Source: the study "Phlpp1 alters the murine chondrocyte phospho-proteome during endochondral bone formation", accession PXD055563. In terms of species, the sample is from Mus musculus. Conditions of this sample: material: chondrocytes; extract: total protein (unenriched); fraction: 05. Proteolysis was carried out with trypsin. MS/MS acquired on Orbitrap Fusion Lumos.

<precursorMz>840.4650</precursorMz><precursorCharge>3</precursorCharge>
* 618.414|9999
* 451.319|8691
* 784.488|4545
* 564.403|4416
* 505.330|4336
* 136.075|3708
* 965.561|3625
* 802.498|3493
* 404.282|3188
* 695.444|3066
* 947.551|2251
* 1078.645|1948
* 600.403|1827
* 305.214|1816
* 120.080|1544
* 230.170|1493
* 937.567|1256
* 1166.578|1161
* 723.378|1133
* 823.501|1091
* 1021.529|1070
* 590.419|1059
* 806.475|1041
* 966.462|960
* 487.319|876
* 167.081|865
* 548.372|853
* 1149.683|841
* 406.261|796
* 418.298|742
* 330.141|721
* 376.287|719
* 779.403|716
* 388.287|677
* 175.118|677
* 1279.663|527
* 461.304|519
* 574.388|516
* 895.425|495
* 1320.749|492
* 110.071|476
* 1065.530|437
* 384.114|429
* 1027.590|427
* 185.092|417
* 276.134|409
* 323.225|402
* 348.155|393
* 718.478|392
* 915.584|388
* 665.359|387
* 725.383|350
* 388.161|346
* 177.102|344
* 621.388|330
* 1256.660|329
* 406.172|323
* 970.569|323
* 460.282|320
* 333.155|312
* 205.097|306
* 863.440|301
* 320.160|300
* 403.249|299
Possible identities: {"[TMTpro]-VTLPSYLANGGDGFQMIK[TMTpro]": "very strong, 99%"}
Theoretical neutral mass: 2518.3751 Da | Matched intensity: 79% | Cleavages seen: 15 of 17 | Neutral mass: 2518.373 Da | Stretches of unproven order: P4-S5, G11-D12
Peaks accounted for: 120.080 = immonium F, 136.075 = immonium Y, 167.081 = internal PS-H2O, 177.102 = internal GF-CO, 185.092 = internal PS, 205.097 = internal GF, 276.134 = internal FQ, 305.214 = cleaved tag, 333.155 = internal GFQ, 348.155 = internal PSY, 376.287 = a1, 404.282 = b1, 451.319 = y1, 487.319 = b2-H2O, 505.330 = b2, 564.403 = y2, 590.419 = a3, 600.403 = b3-H2O, 618.414 = b3, 695.444 = y3, 784.488 = b5-H2O, 802.498 = b5, 806.475 = y4-NH3, 823.501 = y4, 937.567 = a6, 947.551 = b6-H2O, 965.561 = b6, 970.569 = y5, 1027.590 = y6, 1078.645 = b7, 1149.683 = b8, 1256.660 = y9, 1320.749 = b10